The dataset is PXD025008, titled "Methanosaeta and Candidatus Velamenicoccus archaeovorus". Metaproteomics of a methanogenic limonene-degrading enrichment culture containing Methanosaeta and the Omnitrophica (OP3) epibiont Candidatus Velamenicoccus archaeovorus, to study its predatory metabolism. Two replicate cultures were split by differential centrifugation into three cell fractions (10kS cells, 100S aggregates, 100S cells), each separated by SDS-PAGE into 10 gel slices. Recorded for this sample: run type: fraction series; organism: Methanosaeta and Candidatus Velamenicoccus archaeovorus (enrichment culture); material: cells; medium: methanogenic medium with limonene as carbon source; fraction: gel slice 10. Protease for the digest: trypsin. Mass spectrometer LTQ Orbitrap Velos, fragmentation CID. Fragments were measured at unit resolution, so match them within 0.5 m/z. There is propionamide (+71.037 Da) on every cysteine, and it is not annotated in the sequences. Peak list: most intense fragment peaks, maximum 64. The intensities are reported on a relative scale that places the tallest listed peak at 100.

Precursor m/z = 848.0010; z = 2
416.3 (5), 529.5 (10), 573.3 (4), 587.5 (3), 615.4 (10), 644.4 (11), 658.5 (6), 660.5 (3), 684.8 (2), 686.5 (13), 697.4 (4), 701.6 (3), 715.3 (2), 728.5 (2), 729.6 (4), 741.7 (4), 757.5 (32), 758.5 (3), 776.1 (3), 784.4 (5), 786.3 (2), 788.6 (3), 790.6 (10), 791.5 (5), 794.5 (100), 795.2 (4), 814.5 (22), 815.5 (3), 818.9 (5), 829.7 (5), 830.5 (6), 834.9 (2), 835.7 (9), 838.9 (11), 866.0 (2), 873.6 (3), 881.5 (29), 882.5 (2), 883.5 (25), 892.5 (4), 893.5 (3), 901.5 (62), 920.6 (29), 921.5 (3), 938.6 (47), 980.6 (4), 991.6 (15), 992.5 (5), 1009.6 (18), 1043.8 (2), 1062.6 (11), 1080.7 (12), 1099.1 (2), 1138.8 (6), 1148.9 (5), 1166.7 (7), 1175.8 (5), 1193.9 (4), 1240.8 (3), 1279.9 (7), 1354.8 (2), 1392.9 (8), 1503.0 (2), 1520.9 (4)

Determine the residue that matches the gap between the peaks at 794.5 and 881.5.
The separation is 87.0, consistent with serine (S) at residue mass 87.0.

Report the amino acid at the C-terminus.
The residue is arginine (R).

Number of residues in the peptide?
It contains 17 residues.

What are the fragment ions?
m/z 416.3: y3 +LQR
m/z 529.5: y4 +L
m/z 794.5: y7 +PPA
m/z 881.5: y8 +S
m/z 938.6: y9 +G
m/z 1009.6: y10 +A
m/z 1080.7: y11 +A
m/z 1193.9: y12 +I
m/z 615.4: b6
m/z 686.5: b7 +A
m/z 757.5: b8 +A
m/z 814.5: b9 +G
m/z 901.5: b10 +S
m/z 1166.7: b13 +PPA
m/z 1279.9: b14 +L
m/z 1392.9: b15 +L
m/z 1520.9: b16 +Q
m/z 920.6: y9-H2O
m/z 991.6: y10-H2O
m/z 1062.6: y11-H2O
m/z 1175.8: y12-H2O
m/z 883.5: b10-H2O
m/z 980.6: b11-H2O
m/z 1503.0: b16-H2O
m/z 587.5: a6
m/z 658.5: a7
m/z 729.6: a8
m/z 873.6: a10
m/z 1138.8: a13
m/z 838.9: prec-H2O²⁺
m/z 758.5: b8 M+1
m/z 815.5: b9 M+1
m/z 882.5: y8 M+1

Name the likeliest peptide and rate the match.
1. IVAAFIAAGSPPALLQR [high, 99%]

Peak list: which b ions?
b6, b7, b8, b9, b10, b13, b14, b15 and b16.

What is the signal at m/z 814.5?
m/z 814.5 is due to b9, that is, the first 9 residues (IVAAFIAAG), charge 1+.

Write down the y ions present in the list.
y3, y4, y7, y8, y9, y10, y11 and y12.